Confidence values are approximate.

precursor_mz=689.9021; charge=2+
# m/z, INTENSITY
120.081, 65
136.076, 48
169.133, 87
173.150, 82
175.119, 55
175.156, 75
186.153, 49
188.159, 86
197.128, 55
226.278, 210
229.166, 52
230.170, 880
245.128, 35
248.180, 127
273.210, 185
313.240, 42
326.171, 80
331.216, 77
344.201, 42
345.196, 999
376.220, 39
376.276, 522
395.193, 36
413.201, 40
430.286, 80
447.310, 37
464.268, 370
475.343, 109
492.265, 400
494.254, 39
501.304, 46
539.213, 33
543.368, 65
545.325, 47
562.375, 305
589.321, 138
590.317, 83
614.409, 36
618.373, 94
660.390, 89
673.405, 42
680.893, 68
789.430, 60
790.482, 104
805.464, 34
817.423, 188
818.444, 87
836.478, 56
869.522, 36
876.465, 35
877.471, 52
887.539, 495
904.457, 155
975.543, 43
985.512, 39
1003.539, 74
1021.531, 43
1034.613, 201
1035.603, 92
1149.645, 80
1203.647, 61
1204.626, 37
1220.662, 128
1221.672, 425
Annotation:
376.276 → y1
475.343 → y2
562.375 → y3
790.482 → y5
887.539 → y6
1034.613 → y7
345.196 → b1
492.265 → b2
589.321 → b3
817.423 → b5
904.457 → b6
1003.539 → b7
673.405 → y4-H2O
869.522 → y6-H2O
985.512 → b7-H2O
464.268 → a2
789.430 → a5
876.465 → a6
680.893 → precursor-H2O^2
169.133 → internal PV-CO
197.128 → internal PV
245.128 → internal FP
326.171 → internal PVE
413.201 → internal PVES
120.081 → imm(F)
230.170 → intact tag
ID: [+229.1629]-DFPVESVK[+229.1629] (very strong)
Mods: a TMT 6/10/11-plex tag on the N-terminus and a TMT 6/10/11-plex tag on K8
Elemental formula: C58[13C]8H105N11[15N]2O18
Calculated monoisotopic mass: 1377.7910 Da
Matched intensity: 65%
From protein: Pinin (PNN, Q9H307)
Protein positions: 529-536
Organism: Homo sapiens
Precursor neutral mass: 1377.790 Da

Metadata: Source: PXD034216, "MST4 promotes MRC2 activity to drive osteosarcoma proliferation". Sample organism: Homo sapiens. Conditions of this sample: strain: SaOS-2; material: osteosarcoma cells; tmt mix: MST4 overexpression and empty vector control, three replicates each. Enzymatic digestion was performed using trypsin. Fragment spectra were generated by HCD and measured on Orbitrap Fusion.